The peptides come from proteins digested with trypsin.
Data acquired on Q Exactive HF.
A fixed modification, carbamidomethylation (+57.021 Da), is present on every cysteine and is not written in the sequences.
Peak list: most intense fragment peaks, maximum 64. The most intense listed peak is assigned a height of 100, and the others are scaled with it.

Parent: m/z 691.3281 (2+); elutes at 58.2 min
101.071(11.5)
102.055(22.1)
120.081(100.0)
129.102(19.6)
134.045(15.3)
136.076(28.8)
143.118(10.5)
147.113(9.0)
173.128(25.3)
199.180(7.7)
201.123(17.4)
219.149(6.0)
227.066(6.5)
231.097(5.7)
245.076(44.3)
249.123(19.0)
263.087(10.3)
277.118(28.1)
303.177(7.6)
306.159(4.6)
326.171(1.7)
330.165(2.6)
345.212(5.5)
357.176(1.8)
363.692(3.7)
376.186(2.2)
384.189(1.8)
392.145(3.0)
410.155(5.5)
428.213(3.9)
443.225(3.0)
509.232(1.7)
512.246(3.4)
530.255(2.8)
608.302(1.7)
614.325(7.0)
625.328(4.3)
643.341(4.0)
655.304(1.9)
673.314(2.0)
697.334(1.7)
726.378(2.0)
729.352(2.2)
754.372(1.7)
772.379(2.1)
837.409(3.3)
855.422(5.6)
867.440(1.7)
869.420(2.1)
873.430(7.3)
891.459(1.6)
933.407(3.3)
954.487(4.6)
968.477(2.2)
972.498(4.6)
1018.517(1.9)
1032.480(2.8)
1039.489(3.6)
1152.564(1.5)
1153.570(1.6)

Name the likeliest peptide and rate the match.
TVGSGQITEVFED (confidence 0.99)

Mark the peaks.
y1 (134.045), y2 (263.087), y3 (410.155), b2 (201.123), b6 (530.255), b7 (643.341), b9 (873.430), b10 (972.498), y2-H2O (245.076), y3-H2O (392.145), b5-H2O (384.189), b6-H2O (512.246), b7-H2O (625.328), b8-H2O (726.378), b9-H2O (855.422), b10-H2O (954.487), a2 (173.128), int. TE (231.097), int. FE-CO (249.123), int. FE (277.118), int. TEV (330.165), int. EVF (376.186), Imm-Q (101.071), Imm-E (102.055), Imm-F (120.081)

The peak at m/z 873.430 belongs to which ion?
Ion b9 is the peak at m/z 873.430: the first 9 residues (TVGSGQITE), charge 1+.

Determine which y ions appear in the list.
y1, y2 and y3.

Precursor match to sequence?
Expected m/z 691.3277; deviation +0.5 ppm.

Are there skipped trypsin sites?
The peptide contains none.